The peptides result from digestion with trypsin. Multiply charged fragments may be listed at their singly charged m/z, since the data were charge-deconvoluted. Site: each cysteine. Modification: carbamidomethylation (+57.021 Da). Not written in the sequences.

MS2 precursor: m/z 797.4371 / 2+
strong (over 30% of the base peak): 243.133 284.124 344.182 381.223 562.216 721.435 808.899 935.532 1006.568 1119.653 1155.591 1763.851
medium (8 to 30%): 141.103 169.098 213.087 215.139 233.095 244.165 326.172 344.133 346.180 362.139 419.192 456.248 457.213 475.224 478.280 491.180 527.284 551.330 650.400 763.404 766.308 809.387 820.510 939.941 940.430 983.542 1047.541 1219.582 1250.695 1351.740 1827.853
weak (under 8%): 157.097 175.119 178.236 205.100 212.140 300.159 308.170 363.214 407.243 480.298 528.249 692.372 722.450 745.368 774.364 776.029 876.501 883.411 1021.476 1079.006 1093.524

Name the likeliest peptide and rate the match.
IETMLADVAVAVHPK (0.99)

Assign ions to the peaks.
205.100  internal-TM-CO
215.139  a2
233.095  internal-TM
243.133  b2
244.165  y2
308.170  internal-AVH
326.172  b3-H2O
344.182  b3
346.180  internal-TML
362.139  internal-ETM
363.214  y3-H2O
381.223  y3
407.243  internal-VAVH
457.213  b4-H2O
475.224  b4
480.298  y4
551.330  y5
650.400  y6
721.435  y7
774.364  b7
820.510  y8
935.532  y9
1006.568  y10
1119.653  y11
1250.695  y12
1351.740  y13

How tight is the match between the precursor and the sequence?
The computed m/z is 797.4371; the error is therefore 0.0 ppm.

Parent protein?
Valine--tRNA ligase (LOC113491923, A0A7E5V9I1, Trichoplusia ni), residues 323 to 337.

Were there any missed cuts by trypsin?
There are none.